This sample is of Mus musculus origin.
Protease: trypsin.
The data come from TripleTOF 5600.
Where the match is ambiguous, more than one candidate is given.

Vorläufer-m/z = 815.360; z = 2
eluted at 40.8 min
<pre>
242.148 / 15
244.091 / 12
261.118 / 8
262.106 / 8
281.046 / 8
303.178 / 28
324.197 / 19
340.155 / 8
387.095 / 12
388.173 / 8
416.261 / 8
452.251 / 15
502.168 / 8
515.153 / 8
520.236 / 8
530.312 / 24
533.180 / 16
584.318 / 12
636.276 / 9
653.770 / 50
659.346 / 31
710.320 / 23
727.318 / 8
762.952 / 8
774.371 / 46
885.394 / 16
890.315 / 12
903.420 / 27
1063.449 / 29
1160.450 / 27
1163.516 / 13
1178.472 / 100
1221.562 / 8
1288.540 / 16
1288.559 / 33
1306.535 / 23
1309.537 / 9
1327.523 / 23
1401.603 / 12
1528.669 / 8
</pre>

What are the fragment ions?
242.148,internal-IQ
244.091,internal-QD
303.178,y2
324.197,b3
416.261,y3
452.251,b4
530.312,y4
653.770,y10^2
659.346,y5
710.320,y11^2
727.318,b6
774.371,y6
885.394,y7-H2O
903.420,y7
1063.449,y8
1160.450,y9-H2O
1178.472,y9
1288.540,y10-H2O
1306.535,y10
1309.537,b11-H2O
1401.603,y11-H2O

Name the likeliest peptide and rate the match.
  (pyro)-QVIQDC(cam)EDENIQR (confidence 99%)